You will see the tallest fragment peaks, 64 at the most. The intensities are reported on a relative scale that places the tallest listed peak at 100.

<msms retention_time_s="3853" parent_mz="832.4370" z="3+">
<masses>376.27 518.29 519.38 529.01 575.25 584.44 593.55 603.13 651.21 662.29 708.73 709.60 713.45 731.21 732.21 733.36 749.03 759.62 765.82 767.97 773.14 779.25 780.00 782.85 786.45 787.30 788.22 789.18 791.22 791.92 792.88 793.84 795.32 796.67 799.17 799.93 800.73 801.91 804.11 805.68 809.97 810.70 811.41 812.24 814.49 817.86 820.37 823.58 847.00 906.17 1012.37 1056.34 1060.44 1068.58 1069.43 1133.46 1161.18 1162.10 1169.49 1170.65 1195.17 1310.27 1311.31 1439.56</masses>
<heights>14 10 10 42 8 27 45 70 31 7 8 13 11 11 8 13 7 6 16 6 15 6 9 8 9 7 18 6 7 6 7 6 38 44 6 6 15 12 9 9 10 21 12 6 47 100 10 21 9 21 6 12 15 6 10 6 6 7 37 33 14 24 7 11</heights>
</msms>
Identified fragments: 593.55: y6^2; 529.01: y5^2; 795.32: y10^2; 651.21: y7^2; 1310.27: b10; 906.17: b6; 773.14: b5-H2O; 1060.44: b15^2; 1195.17: b9; 376.27: y1; 733.36: y2; 1056.34: y5; 1439.56: b11; 1069.43: y15^2; 786.45: y10-H2O^2; 575.25: b3; 791.22: b5; 662.29: b4; 1311.31: b10 isotope; 759.62: b12-H2O^2
Candidate sequences: {"[TMT6plex]-ESESEDSSDDEPLIK[TMT6plex]K[TMT6plex]": "near certain"}
Elemental formula: C97[13C]12H178N21[15N]3O41
Calculated mass: 2494.2895 Da
Precursor error: -0.1 ppm
Share of listed intensity explained: 33%
Backbone bonds with an ion: 10 of 15
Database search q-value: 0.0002
Species: Homo sapiens
Observed mass: 2494.289 Da

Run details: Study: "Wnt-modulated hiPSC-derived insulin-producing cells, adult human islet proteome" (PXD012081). The origin of the sample is Homo sapiens. Experimental condition: run type: fraction series; material: hiPSC-derived pancreatic endocrine cells and adult pancreatic islets (mixed in TMT pool); extract: basic pH reversed-phase peptide fraction. The digest was prepared with trypsin. Instrument used: Orbitrap Fusion. Fragmentation used: CID. Fragment masses are of low resolution, good to about 0.5 m/z.